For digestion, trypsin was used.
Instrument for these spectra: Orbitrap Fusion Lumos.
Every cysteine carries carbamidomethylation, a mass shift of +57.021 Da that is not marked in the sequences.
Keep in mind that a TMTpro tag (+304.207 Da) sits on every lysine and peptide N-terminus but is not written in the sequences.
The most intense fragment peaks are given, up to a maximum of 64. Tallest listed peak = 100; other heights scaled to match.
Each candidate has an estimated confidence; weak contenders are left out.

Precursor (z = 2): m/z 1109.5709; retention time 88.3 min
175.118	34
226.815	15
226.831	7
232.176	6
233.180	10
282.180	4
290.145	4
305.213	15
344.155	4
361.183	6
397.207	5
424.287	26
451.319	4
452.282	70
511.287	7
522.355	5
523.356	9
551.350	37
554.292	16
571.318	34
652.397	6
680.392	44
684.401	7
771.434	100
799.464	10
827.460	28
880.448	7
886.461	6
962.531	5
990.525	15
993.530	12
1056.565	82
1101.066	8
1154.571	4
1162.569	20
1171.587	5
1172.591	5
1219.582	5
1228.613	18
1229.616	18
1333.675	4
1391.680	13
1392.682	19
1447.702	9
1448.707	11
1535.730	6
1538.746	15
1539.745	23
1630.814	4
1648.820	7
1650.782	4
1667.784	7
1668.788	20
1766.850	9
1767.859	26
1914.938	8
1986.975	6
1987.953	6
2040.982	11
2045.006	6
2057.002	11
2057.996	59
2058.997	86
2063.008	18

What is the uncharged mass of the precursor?
From (m/z − 1.00728) × 2 we get 2217.127 Da.

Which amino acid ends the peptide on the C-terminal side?
R, arginine.

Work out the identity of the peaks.
m/z 175.118: y_1 +R
m/z 290.145: y_2 +D
m/z 361.183: y_3 +A
m/z 571.318: y_5 +PL
m/z 684.401: y_6 +L
m/z 771.434: y_7 +S
m/z 886.461: y_8 +D
m/z 1056.565: y_10 +GL
m/z 1171.587: y_11 +D
m/z 1228.613: y_12 +G
m/z 1391.680: y_13 +Y
m/z 1538.746: y_14 +F
m/z 1667.784: y_15 +E
m/z 1766.850: y_16 +V
m/z 452.282: b_1 +F
m/z 551.350: b_2 +V
m/z 680.392: b_3 +E
m/z 827.460: b_4 +F
m/z 990.525: b_5 +Y
m/z 1162.569: b_7 +GD
m/z 1219.582: b_8 +G
m/z 1447.702: b_10 +LD
m/z 344.155: y_3-NH3
m/z 554.292: y_5-NH3
m/z 1154.571: y_11-NH3
m/z 424.287: a_1
m/z 523.356: a_2
m/z 652.397: a_3
m/z 799.464: a_4
m/z 962.531: a_5
m/z 282.180: internal-PLA
m/z 397.207: internal-PLAD
m/z 305.213: cleaved tag
m/z 1172.591: y_11 M+1
m/z 1229.616: y_12 M+1
m/z 1392.682: y_13 M+1
m/z 1448.707: b_10 M+1
m/z 1539.745: y_14 M+1

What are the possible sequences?
1. FVEFYGDGLDSLPLADR: 99%